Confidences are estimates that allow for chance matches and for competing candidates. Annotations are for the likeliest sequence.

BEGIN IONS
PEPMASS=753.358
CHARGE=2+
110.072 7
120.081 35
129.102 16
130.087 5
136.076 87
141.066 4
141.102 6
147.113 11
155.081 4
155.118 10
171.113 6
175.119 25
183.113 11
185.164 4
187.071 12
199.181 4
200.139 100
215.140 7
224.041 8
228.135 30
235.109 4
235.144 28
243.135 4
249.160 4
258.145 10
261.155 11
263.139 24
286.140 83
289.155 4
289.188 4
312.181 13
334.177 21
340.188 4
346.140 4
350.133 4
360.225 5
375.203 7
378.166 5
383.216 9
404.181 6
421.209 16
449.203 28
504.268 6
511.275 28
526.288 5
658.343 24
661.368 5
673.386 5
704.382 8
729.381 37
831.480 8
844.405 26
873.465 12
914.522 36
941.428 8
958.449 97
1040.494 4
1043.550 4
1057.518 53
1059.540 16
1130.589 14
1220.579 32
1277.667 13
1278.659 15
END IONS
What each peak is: 175.119 is y1+, 312.181 is y2+, 383.216 is y3+, 511.275 is y5+, 658.343 is y6+, 729.381 is y7+, 844.405 is y8+, 958.449 is y9+, 1057.518 is y10+, 1220.579 is y11+, 187.071 is b2+, 286.140 is b3+, 449.203 is b4+, 941.428 is y9-NH3+, 1040.494 is y10-NH3+, 258.145 is a3+, 421.209 is a4+, 235.144 is int(VY-CO), 263.139 is int(VY), 378.166 is int(DVY), 110.072 is Imm-H, 120.081 is Imm-F, 136.076 is Imm-Y
ID: ADVYVNDAFGAAHR
Confidence in the match: 0.99
PTMs: none; Calculated mass: 1504.7059 Da; Explained intensity: 60%; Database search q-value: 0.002; Organism: Bacillus subtilis; Observed mass: 1504.701 Da; Specificity: one end was not made by the enzyme; Order not shown by the fragments: A1-D2, G10-A11

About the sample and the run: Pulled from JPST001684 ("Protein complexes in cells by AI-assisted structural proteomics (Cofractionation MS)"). The biological material was derived from Bacillus subtilis subsp. subtilis str. 168. Conditions of this sample: strain: 168. The peptides result from digestion with trypsin. Acquisition instrument: Q Exactive.